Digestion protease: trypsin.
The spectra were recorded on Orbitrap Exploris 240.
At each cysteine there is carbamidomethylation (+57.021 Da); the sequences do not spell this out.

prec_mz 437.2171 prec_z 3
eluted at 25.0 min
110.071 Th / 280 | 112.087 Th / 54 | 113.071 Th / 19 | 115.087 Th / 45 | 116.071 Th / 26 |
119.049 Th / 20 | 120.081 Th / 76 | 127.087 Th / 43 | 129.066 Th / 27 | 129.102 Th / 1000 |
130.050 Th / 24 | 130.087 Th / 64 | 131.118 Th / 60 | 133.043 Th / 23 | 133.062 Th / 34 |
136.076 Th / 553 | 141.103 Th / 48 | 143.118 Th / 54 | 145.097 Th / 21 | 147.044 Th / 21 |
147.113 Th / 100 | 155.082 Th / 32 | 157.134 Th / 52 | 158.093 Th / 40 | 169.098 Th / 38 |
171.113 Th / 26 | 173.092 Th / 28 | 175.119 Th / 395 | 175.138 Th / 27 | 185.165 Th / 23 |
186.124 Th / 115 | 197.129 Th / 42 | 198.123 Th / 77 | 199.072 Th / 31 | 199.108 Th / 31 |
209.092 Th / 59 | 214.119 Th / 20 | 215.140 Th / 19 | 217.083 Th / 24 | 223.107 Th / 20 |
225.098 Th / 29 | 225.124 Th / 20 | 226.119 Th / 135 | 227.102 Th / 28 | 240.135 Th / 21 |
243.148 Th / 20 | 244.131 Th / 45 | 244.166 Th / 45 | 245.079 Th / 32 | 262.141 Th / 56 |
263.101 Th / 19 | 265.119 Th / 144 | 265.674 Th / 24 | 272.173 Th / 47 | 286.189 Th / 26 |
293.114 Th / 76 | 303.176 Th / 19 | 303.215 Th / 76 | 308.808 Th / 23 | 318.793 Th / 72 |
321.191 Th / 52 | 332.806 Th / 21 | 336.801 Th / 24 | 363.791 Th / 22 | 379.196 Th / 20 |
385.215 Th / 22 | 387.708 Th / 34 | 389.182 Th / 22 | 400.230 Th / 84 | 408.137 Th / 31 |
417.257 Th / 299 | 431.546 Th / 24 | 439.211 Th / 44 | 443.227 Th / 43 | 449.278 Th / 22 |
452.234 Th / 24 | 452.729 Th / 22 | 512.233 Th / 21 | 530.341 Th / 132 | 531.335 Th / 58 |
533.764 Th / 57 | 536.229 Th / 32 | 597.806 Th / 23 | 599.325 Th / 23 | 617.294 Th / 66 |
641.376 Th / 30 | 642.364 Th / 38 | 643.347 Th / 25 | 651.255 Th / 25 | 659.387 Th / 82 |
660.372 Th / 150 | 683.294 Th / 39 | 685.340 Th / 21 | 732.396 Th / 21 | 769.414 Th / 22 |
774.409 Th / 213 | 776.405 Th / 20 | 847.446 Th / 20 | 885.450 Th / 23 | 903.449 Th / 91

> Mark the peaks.
175.12 [y1], 303.22 [y2], 417.26 [y3], 530.34 [y4], 265.67 [y4^2+], 659.39 [y5], 774.41 [y6], 387.71 [y6^2+], 903.45 [y7], 452.23 [y7^2+], 533.76 [y8^2+], 597.81 [y9^2+], 244.13 [b2], 536.23 [b4], 651.26 [b5], 158.09 [y1-NH3], 286.19 [y2-NH3], 400.23 [y3-NH3], 641.38 [y5-H2O], 642.36 [y5-NH3], 321.19 [y5-H2O^2+], 885.45 [y7-H2O], 443.23 [y7-H2O^2+], 226.12 [b2-H2O], 227.10 [b2-NH3], 389.18 [b3-H2O], 379.20 [a3], 431.55 [prec-NH3^3+], 408.14 [int. YED], 112.09 [immonium R-NH3], 136.08 [immonium Y]

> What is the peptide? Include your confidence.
{"N[Deamidated]KYEDEINKR": "99%"}

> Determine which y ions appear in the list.
y1, y2, y3, y4, y5, y6, y7, y8 and y9.